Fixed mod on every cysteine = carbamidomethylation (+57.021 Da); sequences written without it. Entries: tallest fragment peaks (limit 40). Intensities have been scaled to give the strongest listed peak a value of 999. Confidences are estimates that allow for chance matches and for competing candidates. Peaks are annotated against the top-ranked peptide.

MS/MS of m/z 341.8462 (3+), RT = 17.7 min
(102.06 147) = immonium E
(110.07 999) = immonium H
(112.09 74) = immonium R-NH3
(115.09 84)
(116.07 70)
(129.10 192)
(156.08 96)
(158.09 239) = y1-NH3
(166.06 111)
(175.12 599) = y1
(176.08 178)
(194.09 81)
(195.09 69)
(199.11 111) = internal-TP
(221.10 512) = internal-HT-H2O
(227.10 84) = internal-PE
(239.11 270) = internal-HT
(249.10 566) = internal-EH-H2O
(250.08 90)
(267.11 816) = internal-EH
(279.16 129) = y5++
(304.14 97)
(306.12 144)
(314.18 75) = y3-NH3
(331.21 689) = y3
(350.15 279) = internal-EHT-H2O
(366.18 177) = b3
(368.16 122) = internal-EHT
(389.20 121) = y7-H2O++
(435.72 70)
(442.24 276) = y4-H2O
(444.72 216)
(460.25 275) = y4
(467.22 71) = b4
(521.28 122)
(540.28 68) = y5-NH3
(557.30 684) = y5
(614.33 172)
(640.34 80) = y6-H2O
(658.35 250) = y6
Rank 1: VEHTPEGVR
Confidence: 99%
Modifications: none | Elemental formula: C43H70N14O15 | Error: +2.2 ppm | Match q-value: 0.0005 | Organism: Equus caballus | Observed mass: 1022.517 Da

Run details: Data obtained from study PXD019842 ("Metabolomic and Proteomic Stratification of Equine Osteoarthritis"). Material from Equus caballus was analysed. The sample: material: synovial fluid; extract: ProteoMiner depleted. Digestion was done with trypsin. MS/MS acquired on Q Exactive.